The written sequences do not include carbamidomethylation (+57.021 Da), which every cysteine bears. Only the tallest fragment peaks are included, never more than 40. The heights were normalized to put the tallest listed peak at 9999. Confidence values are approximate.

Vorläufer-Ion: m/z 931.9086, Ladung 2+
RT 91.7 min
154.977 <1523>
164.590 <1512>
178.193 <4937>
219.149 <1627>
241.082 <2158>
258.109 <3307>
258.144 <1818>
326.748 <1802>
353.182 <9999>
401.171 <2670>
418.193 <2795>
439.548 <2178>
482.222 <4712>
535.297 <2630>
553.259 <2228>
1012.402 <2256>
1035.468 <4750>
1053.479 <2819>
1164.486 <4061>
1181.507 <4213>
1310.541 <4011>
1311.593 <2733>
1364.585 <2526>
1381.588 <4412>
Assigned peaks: y4 = 535.297 | y8 = 1053.479 | y9 = 1181.507 | y10 = 1310.541 | y11 = 1381.588 | b3 = 353.182 | b4 = 482.222 | b5 = 553.259 | y2-18 = 258.144 | y8-18 = 1035.468 | y9-17 = 1164.486 | y11-17 = 1364.585 | QE internal = 258.109
Proposed peptide: [Gln->pyro-Glu]-QLQEAEQEMEEMKEK
How sure: 0.90
Precursor error: -2.5 ppm
Bond coverage: 6 of 14
Protein match: Golgin subfamily B member 1 (GOLGB1, Q14789)
Position in protein: 1663-1677
Measured neutral mass: 1861.803 Da

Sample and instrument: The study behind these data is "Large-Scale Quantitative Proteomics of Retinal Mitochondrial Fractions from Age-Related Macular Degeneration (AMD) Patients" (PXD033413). The material is from Homo sapiens. Recorded for this sample: material: retinal pigment epithelium, organelle-enriched fraction; clinical group: no AMD (Minnesota Grading System stage 1). Digest: trypsin. The instrument in this experiment was Orbitrap Fusion Lumos.